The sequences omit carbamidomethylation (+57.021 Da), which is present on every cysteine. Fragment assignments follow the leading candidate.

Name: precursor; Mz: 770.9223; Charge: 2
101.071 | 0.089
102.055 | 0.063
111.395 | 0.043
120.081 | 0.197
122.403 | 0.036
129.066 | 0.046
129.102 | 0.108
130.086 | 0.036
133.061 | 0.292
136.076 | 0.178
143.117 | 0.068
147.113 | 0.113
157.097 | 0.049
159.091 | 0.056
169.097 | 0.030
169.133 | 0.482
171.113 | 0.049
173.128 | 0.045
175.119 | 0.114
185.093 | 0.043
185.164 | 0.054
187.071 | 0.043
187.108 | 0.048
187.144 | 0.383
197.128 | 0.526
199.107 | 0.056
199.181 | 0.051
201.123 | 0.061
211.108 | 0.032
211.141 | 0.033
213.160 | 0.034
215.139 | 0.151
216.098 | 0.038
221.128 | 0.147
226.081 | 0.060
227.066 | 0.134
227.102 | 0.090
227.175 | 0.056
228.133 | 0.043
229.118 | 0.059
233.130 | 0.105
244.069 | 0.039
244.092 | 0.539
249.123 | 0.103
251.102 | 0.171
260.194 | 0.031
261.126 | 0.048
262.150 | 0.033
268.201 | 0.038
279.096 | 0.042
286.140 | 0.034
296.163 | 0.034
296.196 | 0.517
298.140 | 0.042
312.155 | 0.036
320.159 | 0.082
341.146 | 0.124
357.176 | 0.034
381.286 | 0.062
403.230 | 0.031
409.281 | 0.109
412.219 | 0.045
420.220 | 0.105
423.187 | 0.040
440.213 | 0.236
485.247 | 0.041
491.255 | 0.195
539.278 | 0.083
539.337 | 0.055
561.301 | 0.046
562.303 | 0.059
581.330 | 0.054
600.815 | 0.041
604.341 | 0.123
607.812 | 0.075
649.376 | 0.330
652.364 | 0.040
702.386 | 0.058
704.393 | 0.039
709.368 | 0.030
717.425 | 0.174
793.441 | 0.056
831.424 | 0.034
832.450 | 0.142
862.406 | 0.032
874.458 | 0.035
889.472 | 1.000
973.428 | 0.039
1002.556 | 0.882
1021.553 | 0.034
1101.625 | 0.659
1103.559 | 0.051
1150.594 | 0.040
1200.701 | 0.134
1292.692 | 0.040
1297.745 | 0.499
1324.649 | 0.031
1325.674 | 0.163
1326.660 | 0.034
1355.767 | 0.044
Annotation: 175.119 y1 +R | 262.150 y2 +S | 420.220 y4 +GT | 491.255 y5 +A | 604.341 y6 +I | 717.425 y7 +L | 832.450 y8 +D | 889.472 y9 +G | 1002.556 y10 +L | 1101.625 y11 +V | 1200.701 y12 +V | 1297.745 y13 +P | 649.376 y13²⁺ | 244.092 b2 +DQ | 341.146 b3 +P | 440.213 b4 +V | 539.278 b5 +V | 652.364 b6 +L | 704.393 y14-H2O²⁺ | 226.081 b2-H2O | 227.066 b2-NH3 | 423.187 b4-NH3 | 216.098 a2 | 412.219 a4 | 129.066 AG internal | 143.117 LG-CO internal | 169.133 PV-CO internal | 171.113 LG internal | 185.164 VL-CO internal | 197.128 PV internal | 199.181 LI-CO internal | 201.123 DL-CO internal | 213.160 VL internal | 227.175 LI internal | 229.118 DL internal | 286.140 LGD internal | 296.196 PVV internal | 409.281 PVVL internal | 581.330 PVVLGD internal | 101.071 imm Q
Peptide matches:
#1 DQPVVLGDLIAGTSR (0.99)
Modifications: none
Theoretical neutral mass: 1539.8257 Da
Mass error: +2.8 ppm
Explained intensity: 65%
Backbone bonds with an ion: 12 of 14
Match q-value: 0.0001
Order not shown by the fragments: D1-Q2, G12-T13

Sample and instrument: The sample under study is from Marchantia polymorpha. Conditions of this sample: run type: fraction series; material: thallus with rhizoids; pooled conditions: Tak-1, Tak-2, Mpfer-1, Mpmri-1; extract: strong cation exchange fractionation; fraction: SCX fraction 5. Protease: trypsin. Instrument: Q Exactive Plus, HCD.